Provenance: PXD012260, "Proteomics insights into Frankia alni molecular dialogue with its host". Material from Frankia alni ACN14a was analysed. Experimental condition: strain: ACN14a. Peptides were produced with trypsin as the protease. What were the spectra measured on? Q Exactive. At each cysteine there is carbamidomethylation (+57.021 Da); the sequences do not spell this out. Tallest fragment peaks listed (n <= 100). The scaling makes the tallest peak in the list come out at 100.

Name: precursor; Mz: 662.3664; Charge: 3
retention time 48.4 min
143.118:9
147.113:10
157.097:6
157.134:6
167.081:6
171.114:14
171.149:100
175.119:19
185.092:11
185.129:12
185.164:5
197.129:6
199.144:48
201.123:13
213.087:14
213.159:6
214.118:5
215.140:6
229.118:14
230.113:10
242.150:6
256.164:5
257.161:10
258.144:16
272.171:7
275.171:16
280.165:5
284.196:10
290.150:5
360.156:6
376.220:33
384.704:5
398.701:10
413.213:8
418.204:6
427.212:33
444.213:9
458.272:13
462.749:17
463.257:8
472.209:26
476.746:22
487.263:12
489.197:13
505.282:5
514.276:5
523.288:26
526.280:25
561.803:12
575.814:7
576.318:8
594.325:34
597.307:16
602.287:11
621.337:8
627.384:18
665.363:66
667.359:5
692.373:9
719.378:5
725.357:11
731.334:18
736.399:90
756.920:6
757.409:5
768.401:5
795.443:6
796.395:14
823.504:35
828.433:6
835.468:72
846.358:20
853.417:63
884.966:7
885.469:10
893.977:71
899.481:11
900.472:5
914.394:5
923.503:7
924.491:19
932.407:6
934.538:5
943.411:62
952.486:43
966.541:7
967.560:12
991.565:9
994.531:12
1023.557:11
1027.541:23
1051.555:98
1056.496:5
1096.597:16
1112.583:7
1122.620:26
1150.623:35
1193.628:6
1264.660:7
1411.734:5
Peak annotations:
- y1 +K, 147.113
- y2 +Q, 275.171
- y3 +T, 376.220
- y4 +F, 523.288
- y5 +A, 594.325
- y6 +A, 665.363
- y7 +A, 736.399
- y8 +V, 835.468
- y9 +V, 934.538
- y10 +G, 991.565
- y18(2+), 893.977
- b2 +VV, 199.144
- b7, 795.443
- b9 +AG, 923.503
- b10 +A, 994.531
- b11 +G, 1051.555
- b11(2+), 526.280
- b12 +V, 1150.623
- b12(2+), 575.814
- y2-H2O, 257.161
- y2-NH3, 258.144
- y4-H2O, 505.282
- y5-H2O, 576.318
- y7-NH3, 719.378
- y18-H2O(2+), 884.966
- y18-NH3(2+), 885.469
- a2, 171.149
- a10, 966.541
- a11, 1023.557
- int. VA-CO, 143.118
- int. VA, 171.114
- int. VP, 197.129
- int. AAA, 214.118
- int. TQ, 230.113
- int. VAA, 242.150
- int. GVV, 256.164
- int. AAF, 290.150
Call: VVPLRDDAGAGVVAAAFTQK
P(correct): 0.99
Modifications: none; Chemical formula: C88H145N25O27; Bonds covered: 13 of 19; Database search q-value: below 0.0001; Protein match: Transcriptional regulator (FRAAL2174, Q0RNR3); Precursor neutral mass: 1984.077 Da; Order not fixed by the main ion series: P3-D7, A8-G9
Probably co-isolated: VGDTAPDFELPDEDNTPR [z=3] - b2 157.097, y1 175.119, y2 272.171, y4 487.263, y5 602.287, y6 731.334, y7 846.358, b9 932.407, y8 943.411, y9 1056.496